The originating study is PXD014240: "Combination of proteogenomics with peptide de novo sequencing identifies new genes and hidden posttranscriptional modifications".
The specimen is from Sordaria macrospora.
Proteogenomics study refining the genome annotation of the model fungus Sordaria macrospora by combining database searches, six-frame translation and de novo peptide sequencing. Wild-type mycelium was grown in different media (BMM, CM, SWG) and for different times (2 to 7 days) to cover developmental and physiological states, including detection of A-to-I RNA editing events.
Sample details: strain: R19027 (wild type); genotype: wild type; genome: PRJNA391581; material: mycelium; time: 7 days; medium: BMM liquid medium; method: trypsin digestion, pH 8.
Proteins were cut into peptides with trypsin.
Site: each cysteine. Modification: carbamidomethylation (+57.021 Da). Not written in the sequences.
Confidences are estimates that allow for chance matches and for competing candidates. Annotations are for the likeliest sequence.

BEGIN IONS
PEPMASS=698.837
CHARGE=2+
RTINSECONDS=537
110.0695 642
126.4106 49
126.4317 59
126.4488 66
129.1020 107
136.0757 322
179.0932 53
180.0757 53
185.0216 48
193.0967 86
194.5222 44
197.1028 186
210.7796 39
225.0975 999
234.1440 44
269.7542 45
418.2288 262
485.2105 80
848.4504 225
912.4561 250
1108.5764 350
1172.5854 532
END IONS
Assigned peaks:
234.1440,y_2 +SK
418.2288,y_4 +PS
912.4561,y_8
1172.5854,y_10 +PY
225.0975,b_2 +HS
485.2105,b_4 +PY
129.1020,y_1-H2O
1108.5764,y_10-CH4SO
197.1028,a_2
110.0695,H immonium
136.0757,Y immonium
Best candidate: HSPYPHM(ox)LPSSK
Conf.: fairly confident
Other contenders: none found
Mods: oxidation on M7 | Molecular formula: C62H93N17O18S | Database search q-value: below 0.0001 | Taxon: Sordaria macrospora | Precursor neutral mass: 1395.659 Da | Residues the ladder does not order: H1-S2, P3-Y4, P5-L8, P9-S10, S11-K12